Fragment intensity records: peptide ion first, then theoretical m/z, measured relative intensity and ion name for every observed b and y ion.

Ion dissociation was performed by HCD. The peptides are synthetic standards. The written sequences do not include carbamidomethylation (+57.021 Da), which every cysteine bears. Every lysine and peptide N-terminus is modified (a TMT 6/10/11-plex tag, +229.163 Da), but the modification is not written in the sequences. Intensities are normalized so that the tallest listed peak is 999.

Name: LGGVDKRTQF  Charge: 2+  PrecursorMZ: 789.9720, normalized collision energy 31
343.254 240 b1
400.276 60 b2
454.779 899 y5 2+
457.297 30 b3
512.293 20 y6 2+
551.294 40 y4
556.366 40 b4
590.338 10 y8 2+
592.879 140 b7 2+
618.849 60 y9 2+
643.403 50 b8 2+
671.393 999 b5
707.433 270 b9 2+
908.552 799 y5
1023.578 30 y6
1179.668 30 y8
1236.690 150 y9

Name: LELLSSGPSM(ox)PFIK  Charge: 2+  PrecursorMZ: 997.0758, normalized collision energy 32
343.254 323 b1
376.276 911 y1
472.297 676 b2
489.360 264 y2
585.381 705 b3
636.428 29 y3
698.465 823 b4
733.481 999 y4
785.497 500 b5
872.529 382 b6
880.516 29 y5
929.551 411 b7
1064.601 118 y7
1113.635 235 b9
1121.623 176 y8
1208.655 118 y9
1260.671 176 b10
1295.687 206 y10
1408.771 88 y11
1504.792 59 b12
1521.855 59 y12
1617.876 59 b13
1650.897 29 y13

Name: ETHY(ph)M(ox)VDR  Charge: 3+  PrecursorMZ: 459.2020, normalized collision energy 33
175.119 999 y1
290.146 210 y2
299.163 999 b3 2+
359.213 450 b1
389.214 360 y3
420.678 919 b4 2+
458.673 130 y6 2+
460.260 999 b2
494.196 220 b5 2+
509.197 140 y7 2+
536.250 180 y4
543.730 50 b6 2+
597.319 569 b3
601.244 200 b7 2+
779.279 250 y5
840.349 40 b4

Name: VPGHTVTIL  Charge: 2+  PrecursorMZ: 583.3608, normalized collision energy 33
245.186 71 y2
310.690 309 b4 2+
329.239 143 b1
346.234 24 y3
361.213 999 b5 2+
410.748 380 b6 2+
461.271 809 b7 2+
483.313 95 b3
517.813 119 b8 2+
620.372 143 b4
721.419 71 b5
820.488 48 b6

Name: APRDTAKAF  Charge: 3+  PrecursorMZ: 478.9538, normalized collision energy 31
166.086 294 y1
237.123 235 y2
277.684 294 b3 2+
301.207 470 b1
335.198 999 b4 2+
385.722 118 b5 2+
567.827 646 y8 2+
594.381 705 y3
665.418 470 y4
669.388 118 b4
766.466 646 y5
841.473 118 b6
881.493 294 y6